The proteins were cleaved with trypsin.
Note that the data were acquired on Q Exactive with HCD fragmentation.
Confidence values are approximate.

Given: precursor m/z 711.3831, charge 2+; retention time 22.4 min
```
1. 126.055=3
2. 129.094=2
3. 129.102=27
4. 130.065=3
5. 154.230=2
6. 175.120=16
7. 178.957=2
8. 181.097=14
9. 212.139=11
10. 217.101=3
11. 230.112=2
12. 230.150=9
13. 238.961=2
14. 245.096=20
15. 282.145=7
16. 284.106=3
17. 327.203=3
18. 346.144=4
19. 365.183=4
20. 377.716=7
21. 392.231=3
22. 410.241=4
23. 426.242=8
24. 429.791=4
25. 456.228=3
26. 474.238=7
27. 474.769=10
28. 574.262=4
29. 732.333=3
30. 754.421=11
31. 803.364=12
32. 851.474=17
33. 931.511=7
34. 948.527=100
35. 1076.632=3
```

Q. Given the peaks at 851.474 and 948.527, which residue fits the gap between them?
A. For a gap of 97.053, the match is proline (P), with residue mass 97.053.

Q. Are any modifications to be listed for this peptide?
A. Yes - oxidation on M1.

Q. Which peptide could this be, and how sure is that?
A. M[+15.9949]PTKPPPPSQAVR (prob. 99%)

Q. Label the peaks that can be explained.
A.
948.53	y9
245.10	b2
851.47	y8
175.12	y1
181.10	b2-CH4SO
212.14	TK-H2O internal
754.42	y7
474.77	y9^2
230.15	TK internal
426.24	y8^2
282.15	b3-CH4SO
377.72	y7^2
931.51	y9-NH3
474.24	b4
346.14	b3
410.24	b4-CH4SO
217.10	a2
327.20	PTK internal
456.23	b4-H2O
1076.63	y10

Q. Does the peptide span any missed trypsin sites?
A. It has none.

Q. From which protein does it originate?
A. RGG repeats nuclear RNA binding protein B (RGGB, O23593), residues 40 to 52; the same sequence is also encoded elsewhere (other genes: 3).